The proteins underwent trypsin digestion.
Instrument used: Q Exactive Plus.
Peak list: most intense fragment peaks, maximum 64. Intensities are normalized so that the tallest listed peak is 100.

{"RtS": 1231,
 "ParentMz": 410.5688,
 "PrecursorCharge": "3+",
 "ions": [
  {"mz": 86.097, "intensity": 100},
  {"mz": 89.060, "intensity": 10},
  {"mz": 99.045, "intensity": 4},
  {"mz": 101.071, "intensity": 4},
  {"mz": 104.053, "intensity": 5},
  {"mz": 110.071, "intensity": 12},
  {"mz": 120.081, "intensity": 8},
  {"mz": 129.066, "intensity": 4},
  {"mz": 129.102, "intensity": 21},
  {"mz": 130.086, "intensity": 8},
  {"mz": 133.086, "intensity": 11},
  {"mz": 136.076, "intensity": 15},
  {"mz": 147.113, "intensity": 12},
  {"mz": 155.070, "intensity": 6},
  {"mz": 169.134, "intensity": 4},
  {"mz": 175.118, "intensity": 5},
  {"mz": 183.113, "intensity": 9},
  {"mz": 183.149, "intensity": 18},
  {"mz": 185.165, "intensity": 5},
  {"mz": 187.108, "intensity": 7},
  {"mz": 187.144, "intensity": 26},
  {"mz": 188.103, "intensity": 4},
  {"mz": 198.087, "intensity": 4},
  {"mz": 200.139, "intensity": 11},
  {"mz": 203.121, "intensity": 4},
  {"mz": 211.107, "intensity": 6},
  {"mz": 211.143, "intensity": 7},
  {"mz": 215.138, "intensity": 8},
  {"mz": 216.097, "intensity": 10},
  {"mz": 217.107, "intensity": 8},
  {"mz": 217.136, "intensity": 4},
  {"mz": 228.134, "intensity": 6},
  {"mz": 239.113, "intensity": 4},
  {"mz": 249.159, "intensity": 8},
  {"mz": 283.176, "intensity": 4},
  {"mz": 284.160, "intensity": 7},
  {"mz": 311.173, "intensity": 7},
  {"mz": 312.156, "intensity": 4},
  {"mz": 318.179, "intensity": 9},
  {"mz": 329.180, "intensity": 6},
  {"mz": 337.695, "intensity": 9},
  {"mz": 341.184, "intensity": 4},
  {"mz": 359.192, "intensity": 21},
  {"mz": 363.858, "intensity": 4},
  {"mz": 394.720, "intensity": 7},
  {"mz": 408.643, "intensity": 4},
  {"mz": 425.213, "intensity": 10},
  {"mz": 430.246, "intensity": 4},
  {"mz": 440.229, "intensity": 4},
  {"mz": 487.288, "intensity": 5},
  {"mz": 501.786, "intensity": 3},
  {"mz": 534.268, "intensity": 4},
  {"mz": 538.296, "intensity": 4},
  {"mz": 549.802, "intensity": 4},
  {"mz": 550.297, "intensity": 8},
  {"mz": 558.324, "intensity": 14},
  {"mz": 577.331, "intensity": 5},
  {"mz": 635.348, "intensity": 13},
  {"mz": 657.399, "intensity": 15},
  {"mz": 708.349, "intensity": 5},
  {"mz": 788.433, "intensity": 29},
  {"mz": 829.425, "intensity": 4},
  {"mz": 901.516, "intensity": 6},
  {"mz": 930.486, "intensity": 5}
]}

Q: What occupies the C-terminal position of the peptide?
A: The residue is lysine (K).

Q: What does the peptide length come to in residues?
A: Its length is 11 residues.

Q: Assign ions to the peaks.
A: 147.11: y1 +K | 359.19: y3 +PD | 487.29: y4 +K | 558.32: y5 +A | 657.40: y6 +V | 788.43: y7 +M | 394.72: y7^2 | 901.52: y8 +I | 501.79: y9^2 +T | 228.13: b2 +LN | 329.18: b3 +T | 129.10: y1-H2O | 130.09: y1-NH3 | 341.18: y3-H2O | 549.80: y10-H2O^2 | 550.30: y10-NH3^2 | 211.11: b2-NH3 | 311.17: b3-H2O | 312.16: b3-NH3 | 200.14: a2 | 187.14: TI-CO internal | 188.10: NT-CO internal | 198.09: NT-H2O internal | 215.14: TI internal | 216.10: NT internal | 430.25: MVAK internal | 86.10: immonium L/I | 104.05: immonium M

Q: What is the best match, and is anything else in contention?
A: LNTIMVAKPDK
Probability: 0.99